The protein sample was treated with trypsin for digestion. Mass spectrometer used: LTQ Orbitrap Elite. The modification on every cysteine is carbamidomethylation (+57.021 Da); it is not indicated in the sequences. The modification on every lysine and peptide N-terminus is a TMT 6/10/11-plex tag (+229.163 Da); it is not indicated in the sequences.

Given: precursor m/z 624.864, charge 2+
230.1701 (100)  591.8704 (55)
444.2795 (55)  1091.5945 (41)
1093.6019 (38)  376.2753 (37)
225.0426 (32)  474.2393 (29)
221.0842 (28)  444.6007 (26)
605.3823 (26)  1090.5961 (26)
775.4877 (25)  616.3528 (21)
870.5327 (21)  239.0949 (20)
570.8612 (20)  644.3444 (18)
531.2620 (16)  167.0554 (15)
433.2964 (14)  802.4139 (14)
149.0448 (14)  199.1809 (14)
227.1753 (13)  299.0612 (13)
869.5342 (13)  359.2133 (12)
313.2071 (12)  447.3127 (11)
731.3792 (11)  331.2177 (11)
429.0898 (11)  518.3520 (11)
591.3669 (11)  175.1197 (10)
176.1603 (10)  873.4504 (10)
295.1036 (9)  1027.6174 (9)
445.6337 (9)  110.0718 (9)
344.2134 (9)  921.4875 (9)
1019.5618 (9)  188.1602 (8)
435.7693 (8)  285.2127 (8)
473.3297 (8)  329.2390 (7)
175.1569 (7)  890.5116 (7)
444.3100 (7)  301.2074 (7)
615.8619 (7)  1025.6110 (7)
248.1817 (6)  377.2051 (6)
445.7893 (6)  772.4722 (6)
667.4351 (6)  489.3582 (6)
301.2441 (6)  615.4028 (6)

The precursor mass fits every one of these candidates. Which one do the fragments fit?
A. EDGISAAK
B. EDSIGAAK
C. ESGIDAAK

EDGISAAK, labeled A. Number of matched b and y ions: 13 for A, 10 for B and 9 for C.

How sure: 99%
Peaks accounted for:
ion	m/z
whole tag	230.1701
y1	376.2753
b2	474.2393
y4	605.3823
y6	775.4877
parent-NH3²⁺	616.3528
b4	644.3444
b3	531.2620
b6	802.4139
b1	359.2133
y2	447.3127
b5	731.3792
a1	331.2177
y3	518.3520
b7	873.4504
y7	890.5116
parent-H2O²⁺	615.8619